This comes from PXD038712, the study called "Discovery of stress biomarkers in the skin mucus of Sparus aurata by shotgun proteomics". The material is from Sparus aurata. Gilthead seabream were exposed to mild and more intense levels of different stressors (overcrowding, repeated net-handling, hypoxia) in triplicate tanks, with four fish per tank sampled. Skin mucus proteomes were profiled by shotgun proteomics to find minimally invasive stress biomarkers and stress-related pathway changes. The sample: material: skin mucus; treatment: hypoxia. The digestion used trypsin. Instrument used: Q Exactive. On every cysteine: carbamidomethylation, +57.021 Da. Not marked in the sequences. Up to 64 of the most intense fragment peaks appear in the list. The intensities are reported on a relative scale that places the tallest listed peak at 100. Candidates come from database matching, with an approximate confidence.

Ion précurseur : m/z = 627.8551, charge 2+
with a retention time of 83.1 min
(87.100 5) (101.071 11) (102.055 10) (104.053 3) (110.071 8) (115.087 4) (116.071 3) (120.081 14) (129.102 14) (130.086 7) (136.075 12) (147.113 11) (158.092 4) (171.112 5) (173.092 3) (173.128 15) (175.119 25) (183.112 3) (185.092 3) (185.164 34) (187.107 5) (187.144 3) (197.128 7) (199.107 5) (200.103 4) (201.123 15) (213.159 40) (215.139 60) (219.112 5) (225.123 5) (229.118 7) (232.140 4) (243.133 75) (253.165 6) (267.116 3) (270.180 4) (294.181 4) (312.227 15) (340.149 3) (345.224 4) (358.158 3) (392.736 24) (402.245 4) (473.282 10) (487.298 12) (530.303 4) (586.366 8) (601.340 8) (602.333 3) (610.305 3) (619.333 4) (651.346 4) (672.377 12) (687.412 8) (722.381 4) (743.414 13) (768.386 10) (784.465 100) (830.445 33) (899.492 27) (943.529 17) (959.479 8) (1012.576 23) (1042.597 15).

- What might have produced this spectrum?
  LEIDPTIQAVR, 99%

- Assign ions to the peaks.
  immonium Q 101.071; immonium E 102.055; y1-NH3 158.092; int. AV 171.112; y1 175.119; int. PT 199.107; int. QA 200.103; int. ID-CO 201.123; a2 215.139; b2-H2O 225.123; int. ID 229.118; b2 243.133; int. EID-H2O 340.149; y3 345.224; int. EID 358.158; y7++ 392.736; y4 473.282; y5 586.366; y6 687.412; y7 784.465; y8 899.492; y9 1012.576